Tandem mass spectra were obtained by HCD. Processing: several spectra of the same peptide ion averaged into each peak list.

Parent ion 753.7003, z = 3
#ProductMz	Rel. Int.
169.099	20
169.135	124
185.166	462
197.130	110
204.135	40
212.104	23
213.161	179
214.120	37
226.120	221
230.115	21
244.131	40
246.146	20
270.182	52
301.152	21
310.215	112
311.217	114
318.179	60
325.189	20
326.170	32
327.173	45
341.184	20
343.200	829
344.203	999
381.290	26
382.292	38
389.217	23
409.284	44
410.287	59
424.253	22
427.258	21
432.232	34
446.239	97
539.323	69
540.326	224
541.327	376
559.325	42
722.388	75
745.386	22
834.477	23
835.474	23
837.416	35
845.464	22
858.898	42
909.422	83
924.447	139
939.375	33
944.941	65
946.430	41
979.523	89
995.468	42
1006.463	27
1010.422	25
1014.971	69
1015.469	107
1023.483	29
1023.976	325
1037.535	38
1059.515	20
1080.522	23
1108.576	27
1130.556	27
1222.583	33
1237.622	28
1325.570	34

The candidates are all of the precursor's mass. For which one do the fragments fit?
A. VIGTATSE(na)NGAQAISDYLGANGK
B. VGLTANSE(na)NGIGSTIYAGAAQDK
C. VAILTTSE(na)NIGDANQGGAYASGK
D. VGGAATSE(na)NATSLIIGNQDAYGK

Answer: A
b and y ions matched to peaks: 20 for A, 7 for B, 5 for C and 4 for D.

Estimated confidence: high, 99%
Annotated peaks:
185.166	a2
204.135	y2
212.104	int(GTA-H2O)
213.161	b2
230.115	int(GTA)
270.182	b3
301.152	y3-NH3
318.179	y3
343.200	int(IGTA)
389.217	y4
424.253	b5-H2O
446.239	y5
559.325	y6
722.388	y7
837.416	y8
858.898	y17²⁺
909.422	y18²⁺
924.447	y9
944.941	y19²⁺
995.468	y20²⁺
1006.463	b11-NH3
1014.971	y21-H2O²⁺
1015.469	y21-NH3²⁺
1023.483	b11
1023.976	y21²⁺
1037.535	y10
1080.522	y22²⁺
1108.576	y11
1222.583	b13